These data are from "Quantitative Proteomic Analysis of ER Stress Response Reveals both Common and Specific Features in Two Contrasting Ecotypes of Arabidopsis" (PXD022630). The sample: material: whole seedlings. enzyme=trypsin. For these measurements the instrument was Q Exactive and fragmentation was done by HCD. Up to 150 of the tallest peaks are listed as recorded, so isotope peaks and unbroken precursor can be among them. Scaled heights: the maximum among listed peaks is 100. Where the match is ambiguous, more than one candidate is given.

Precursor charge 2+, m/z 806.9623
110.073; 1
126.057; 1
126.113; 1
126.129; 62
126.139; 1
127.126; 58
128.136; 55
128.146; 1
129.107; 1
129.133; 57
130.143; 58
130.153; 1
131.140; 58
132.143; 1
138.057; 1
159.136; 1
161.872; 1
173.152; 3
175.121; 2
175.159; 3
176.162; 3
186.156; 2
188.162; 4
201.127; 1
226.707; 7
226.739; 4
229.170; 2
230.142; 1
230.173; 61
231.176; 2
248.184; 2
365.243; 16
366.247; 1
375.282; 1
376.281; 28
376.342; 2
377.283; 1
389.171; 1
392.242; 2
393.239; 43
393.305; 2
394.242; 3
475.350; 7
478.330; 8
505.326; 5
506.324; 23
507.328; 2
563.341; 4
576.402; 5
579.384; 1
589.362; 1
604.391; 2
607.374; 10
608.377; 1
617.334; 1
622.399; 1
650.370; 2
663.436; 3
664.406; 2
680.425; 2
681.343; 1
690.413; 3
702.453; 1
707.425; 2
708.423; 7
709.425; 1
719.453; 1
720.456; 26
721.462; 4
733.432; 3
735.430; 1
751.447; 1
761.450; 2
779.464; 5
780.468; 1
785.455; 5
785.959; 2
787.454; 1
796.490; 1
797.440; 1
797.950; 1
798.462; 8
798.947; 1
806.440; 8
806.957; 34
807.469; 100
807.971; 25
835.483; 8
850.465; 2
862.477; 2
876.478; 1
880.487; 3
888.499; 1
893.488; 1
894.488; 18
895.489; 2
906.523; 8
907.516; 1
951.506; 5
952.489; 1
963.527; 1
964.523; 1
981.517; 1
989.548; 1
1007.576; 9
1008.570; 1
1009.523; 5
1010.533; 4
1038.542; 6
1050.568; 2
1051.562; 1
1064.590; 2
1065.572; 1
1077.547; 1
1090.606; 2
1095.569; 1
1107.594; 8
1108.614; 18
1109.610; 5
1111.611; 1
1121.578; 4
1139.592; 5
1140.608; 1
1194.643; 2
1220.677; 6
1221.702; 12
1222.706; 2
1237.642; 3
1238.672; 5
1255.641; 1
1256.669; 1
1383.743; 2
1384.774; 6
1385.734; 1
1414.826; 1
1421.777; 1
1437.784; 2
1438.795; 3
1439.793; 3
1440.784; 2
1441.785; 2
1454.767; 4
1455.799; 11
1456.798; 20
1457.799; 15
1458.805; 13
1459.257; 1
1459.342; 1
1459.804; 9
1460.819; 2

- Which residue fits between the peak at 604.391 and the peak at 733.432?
  That is a gap of 129.041, so it matches glutamate (E) (residue mass 129.043).

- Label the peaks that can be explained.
  126.129: reporter | 127.126: reporter | 128.136: reporter | 129.133: reporter | 130.143: reporter | 131.140: reporter | 132.143: reporter 13C | 230.173: intact tag | 231.176: intact tag 13C | 365.243: a1 | 366.247: a1 13C | 376.281: y1 | 377.283: y1 13C | 393.239: b1 | 394.242: b1 13C | 478.330: a2 | 505.326: y2 | 506.324: b2 | 507.328: b2 13C | 563.341: b3 | 604.391: y3 | 650.370: b4 | 733.432: y4 | 751.447: b5 | 797.950: precursor-H2O 2+ | 798.462: precursor-NH3 2+ | 806.957: precursor 2+ | 862.477: y5 | 880.487: b6 | 963.527: y6 | 964.523: y6 13C | 981.517: a7 | 1009.523: b7 | 1010.533: b7 13C | 1050.568: y7 | 1051.562: y7 13C | 1090.606: b8-H2O | 1107.594: y8 | 1108.614: b8 | 1109.610: b8 13C | 1220.677: y9 | 1237.642: b9

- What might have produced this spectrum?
  [+229.1629]-YIGSTEEVEK[+229.1629] (0.99)

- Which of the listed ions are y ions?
  y1, y2, y3, y4, y5, y6, y7, y8 and y9.

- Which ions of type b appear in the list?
  b1, b2, b3, b4, b5, b6, b7, b8 and b9.

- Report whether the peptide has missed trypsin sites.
  Count: 0.

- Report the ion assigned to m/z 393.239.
  m/z: 393.239 | Ion: b1 | Description: the first residue (Y), charge 1+